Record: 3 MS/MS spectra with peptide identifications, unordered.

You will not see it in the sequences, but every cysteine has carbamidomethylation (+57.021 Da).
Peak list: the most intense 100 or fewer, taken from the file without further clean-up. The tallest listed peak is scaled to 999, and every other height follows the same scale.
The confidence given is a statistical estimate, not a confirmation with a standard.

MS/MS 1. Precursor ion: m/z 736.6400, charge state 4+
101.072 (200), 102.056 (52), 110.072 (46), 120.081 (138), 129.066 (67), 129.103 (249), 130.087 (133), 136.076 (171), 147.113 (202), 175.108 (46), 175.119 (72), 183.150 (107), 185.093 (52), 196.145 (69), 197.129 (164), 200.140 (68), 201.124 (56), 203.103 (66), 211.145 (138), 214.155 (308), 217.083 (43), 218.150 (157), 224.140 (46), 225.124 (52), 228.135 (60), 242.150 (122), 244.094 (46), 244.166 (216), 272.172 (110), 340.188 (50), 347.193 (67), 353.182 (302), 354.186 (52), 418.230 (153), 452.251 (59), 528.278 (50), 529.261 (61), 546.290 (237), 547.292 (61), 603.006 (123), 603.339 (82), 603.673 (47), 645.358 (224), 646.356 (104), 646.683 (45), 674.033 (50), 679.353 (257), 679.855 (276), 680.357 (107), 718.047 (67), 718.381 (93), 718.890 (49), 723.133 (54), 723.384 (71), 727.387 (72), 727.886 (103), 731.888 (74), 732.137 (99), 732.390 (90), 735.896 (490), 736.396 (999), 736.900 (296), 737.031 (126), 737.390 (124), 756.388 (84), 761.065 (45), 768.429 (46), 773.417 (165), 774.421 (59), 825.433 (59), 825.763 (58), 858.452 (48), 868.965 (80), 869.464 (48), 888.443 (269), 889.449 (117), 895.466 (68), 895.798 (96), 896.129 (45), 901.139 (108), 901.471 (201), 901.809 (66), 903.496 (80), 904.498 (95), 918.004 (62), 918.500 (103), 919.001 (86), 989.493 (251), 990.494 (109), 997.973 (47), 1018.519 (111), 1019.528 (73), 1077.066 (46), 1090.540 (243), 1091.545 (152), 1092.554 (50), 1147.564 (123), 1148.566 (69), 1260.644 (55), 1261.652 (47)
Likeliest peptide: QIQVSWLREGKQVGSGVTTDQVQAEAK with an M+1 precursor (90%)
Formula: C126H208N38O43
Identified fragments: 214.16 [a2], 353.18 [b3-17], 888.44 [y8], 989.49 [y9], 129.10 [y1-18], 1090.54 [y10], 546.29 [y5], 645.36 [y6], 147.11 [y1], 901.47 [y25(3+) M+1], 101.07 [a1], 773.42 [y7], 218.15 [y2], 418.23 [y4], 1091.55 [y10 M+1], 130.09 [y1-17], 242.15 [b2], 889.45 [y8 M+1], 990.49 [y9 M+1], 901.14 [y25(3+)], 646.36 [y6 M+1], 918.50 [b17-17(2+)], 732.14 [prec-17(4+)], 732.39 [prec-17(4+) M+1], 919.00 [b17-17(2+) M+1], 756.39 [y7-17], 868.97 [b16-17(2+)], 731.89 [prec-18(4+)], 200.14 [y2-18], 347.19 [y3], 203.10 [int(TT)], 901.81 [y25(3+) M+2], 918.00 [b17-18(2+)], 547.29 [y5 M+1], 529.26 [y5-17], 228.14 [int(QV)], 774.42 [y7 M+1], 452.25 [b4-17], 825.43 [y23(3+)], 825.76 [y23(3+) M+1], 201.12 [y2-17], 354.19 [b3-17 M+1], 185.09 [int(TT-18)], 102.06 [Imm-E], 225.12 [b2-17], 528.28 [y5-18], 1092.55 [y10 M+2], 869.46 [b16-17(2+) M+1], 858.45 [y24(3+)], 768.43 [b13-17(2+)], 224.14 [b2-18], 244.09 [int(DQ)], 175.11 [int(TT-28)], 217.08 [int(TD)]

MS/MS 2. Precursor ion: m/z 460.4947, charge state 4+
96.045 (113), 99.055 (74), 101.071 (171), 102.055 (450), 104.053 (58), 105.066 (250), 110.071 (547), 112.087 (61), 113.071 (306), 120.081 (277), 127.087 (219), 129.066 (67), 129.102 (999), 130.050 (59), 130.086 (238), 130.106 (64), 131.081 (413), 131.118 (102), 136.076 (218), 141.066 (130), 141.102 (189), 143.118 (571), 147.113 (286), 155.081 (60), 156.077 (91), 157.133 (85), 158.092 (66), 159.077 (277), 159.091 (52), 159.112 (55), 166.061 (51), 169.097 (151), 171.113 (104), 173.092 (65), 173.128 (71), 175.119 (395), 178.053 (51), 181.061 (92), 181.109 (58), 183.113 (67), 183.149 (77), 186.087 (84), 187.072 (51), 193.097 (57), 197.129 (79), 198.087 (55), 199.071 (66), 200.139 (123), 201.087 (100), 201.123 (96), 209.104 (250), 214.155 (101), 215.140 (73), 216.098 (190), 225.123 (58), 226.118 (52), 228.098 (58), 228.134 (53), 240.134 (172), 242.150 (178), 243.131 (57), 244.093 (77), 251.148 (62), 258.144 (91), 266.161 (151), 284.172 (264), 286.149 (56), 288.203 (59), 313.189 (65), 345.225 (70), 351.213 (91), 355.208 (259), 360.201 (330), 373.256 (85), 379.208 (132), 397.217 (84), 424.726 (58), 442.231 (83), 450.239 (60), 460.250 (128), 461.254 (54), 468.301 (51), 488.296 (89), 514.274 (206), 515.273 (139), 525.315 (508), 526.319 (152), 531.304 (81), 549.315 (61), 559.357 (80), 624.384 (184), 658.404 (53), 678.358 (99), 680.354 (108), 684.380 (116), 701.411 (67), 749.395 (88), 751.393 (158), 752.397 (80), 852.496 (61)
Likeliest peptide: GTSQENIEKEVVGIAHK (99%)
Formula: C78H131N23O28
Identified fragments: 129.10 [y1-18], 110.07 [Imm-H], 525.32 [y5], 102.06 [Imm-E], 131.08 [a2], 147.11 [y1], 159.08 [b2], 284.17 [y2], 355.21 [y3], 130.09 [y1-17], 624.38 [y6], 242.15 [int(GIA)], 101.07 [Imm-Q], 526.32 [y5 M+1], 266.16 [y2-18], 379.21 [int(GIAH)], 141.07 [b2-18], 130.11 [y1-18 M+1], 852.50 [y8], 228.10 [b3-18]

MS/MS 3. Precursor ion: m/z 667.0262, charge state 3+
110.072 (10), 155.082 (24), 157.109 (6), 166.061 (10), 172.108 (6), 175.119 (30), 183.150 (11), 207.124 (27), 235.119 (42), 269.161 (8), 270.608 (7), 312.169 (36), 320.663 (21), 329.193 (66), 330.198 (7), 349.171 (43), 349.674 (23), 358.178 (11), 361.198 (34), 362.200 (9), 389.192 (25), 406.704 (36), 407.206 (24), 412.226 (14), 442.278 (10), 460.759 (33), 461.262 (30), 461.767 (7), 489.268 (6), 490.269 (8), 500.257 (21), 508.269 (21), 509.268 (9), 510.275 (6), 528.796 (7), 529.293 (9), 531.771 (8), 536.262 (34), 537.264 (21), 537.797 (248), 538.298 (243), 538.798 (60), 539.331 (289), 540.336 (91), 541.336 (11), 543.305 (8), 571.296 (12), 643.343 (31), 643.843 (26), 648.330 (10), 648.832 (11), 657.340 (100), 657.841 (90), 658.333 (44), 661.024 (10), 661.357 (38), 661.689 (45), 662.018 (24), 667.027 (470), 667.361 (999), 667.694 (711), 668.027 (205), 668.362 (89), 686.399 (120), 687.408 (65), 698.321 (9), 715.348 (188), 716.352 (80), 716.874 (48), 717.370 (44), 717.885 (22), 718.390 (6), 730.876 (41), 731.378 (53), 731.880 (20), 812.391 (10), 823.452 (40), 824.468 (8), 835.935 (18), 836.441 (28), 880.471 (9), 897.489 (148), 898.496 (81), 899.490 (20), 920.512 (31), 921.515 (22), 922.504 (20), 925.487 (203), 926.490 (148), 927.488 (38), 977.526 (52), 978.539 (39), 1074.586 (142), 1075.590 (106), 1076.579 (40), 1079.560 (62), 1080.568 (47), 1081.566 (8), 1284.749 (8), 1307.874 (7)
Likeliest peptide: RGASQASGPLPGPHFPLPGR (99%)
Formula: C89H139N29O24
Identified fragments: 667.36 [prec(3+) M+1], 667.69 [prec(3+) M+2], 667.03 [prec(3+)], 539.33 [y5], 537.80 [y10(2+)], 538.30 [y10(2+) M+1], 668.03 [prec(3+) M+3], 925.49 [b10], 715.35 [b8], 897.49 [a10], 926.49 [b10 M+1], 1074.59 [y10], 686.40 [y6], 1075.59 [y10 M+1], 657.34 [b14(2+)], 540.34 [y5 M+1], 657.84 [b14(2+) M+1], 898.50 [a10 M+1], 716.35 [b8 M+1], 329.19 [y3], 687.41 [y6 M+1], 1079.56 [b12], 538.80 [y10(2+) M+2], 731.38 [b15(2+) M+1], 977.53 [y9], 1080.57 [b12 M+1], 661.69 [prec-17(3+) M+1], 658.33 [b7], 349.17 [b8-18(2+)], 235.12 [int(PH)], 730.88 [b15(2+)], 823.45 [y7], 927.49 [b10 M+2], 661.36 [prec-17(3+)], 406.70 [b9(2+)], 312.17 [y3-17], 536.26 [int(PGPHF)], 460.76 [y8(2+)], 920.51 [y8], 461.26 [y8(2+) M+1], 175.12 [y1], 836.44 [b17(2+) M+1], 207.12 [int(PH-28)], 389.19 [int(PGPH)], 662.02 [prec-17(3+) M+2], 155.08 [int(GP)], 407.21 [b9(2+) M+1], 349.67 [b8-18(2+) M+1], 921.52 [y8 M+1], 500.26 [b5], 537.26 [int(PGPHF) M+1], 320.66 [b7-18(2+)], 731.88 [b15(2+) M+2], 835.94 [b17(2+)], 571.30 [b6], 541.34 [y5 M+2], 358.18 [b8(2+)], 648.83 [b14-17(2+)], 661.02 [prec-18(3+)], 110.07 [Imm-H], 648.33 [b14-18(2+)], 442.28 [y4], 698.32 [b8-17], 1081.57 [b12 M+2], 531.77 [b12-17(2+)], 330.20 [y3 M+1], 461.77 [y8(2+) M+2], 489.27 [y9(2+)], 157.11 [y1-18]

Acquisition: The sample under study is from Homo sapiens. Protein digestion was performed with trypsin. Dissociation method: HCD.